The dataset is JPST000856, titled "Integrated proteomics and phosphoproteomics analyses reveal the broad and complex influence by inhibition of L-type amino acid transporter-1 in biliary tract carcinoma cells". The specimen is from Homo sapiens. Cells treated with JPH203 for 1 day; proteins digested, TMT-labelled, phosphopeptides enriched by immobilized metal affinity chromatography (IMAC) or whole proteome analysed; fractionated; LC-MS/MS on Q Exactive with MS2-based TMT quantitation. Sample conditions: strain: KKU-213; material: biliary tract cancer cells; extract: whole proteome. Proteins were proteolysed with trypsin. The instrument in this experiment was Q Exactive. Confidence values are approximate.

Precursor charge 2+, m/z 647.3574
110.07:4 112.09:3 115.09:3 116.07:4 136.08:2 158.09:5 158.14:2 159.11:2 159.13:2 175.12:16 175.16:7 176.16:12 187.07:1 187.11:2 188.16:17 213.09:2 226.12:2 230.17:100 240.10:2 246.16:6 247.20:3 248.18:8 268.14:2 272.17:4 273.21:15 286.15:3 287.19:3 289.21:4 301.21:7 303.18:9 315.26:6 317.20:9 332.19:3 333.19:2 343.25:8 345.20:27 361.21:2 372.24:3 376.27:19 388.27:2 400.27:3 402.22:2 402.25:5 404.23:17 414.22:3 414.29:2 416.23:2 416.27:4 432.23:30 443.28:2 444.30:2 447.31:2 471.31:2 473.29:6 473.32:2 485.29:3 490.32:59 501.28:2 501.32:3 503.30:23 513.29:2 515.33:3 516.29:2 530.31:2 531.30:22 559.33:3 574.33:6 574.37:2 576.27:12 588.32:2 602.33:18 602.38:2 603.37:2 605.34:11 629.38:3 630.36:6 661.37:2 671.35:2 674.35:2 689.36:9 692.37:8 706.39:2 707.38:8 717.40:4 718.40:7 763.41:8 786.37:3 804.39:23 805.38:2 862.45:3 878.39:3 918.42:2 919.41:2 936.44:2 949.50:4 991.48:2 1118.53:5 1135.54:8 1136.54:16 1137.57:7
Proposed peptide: [+229.1629]-DSVASN[+0.9840]NK[+229.1629], probability 99%
PTMs: a TMT 6/10/11-plex tag on the N-terminus, deamidation on N6 and a TMT 6/10/11-plex tag on K8; Theoretical neutral mass: 1292.6978 Da; Error: +1.9 ppm; Cleavages seen: 7 of 7; Precursor neutral mass: 1292.700 Da
Fragment assignments: 376.27 y1 | 490.32 y2 | 605.34 y3 | 692.37 y4 | 763.41 y5 | 345.20 b1 | 432.23 b2 | 531.30 b3 | 602.33 b4 | 689.36 b5 | 804.39 b6 | 473.29 y2-NH3 | 588.32 y3-NH3 | 414.22 b2-H2O | 513.29 b3-H2O | 671.35 b5-H2O | 317.20 a1 | 404.23 a2 | 503.30 a3 | 574.33 a4 | 661.37 a5 | 159.11 internal-SV-CO | 187.11 internal-SV | 230.17 cleaved tag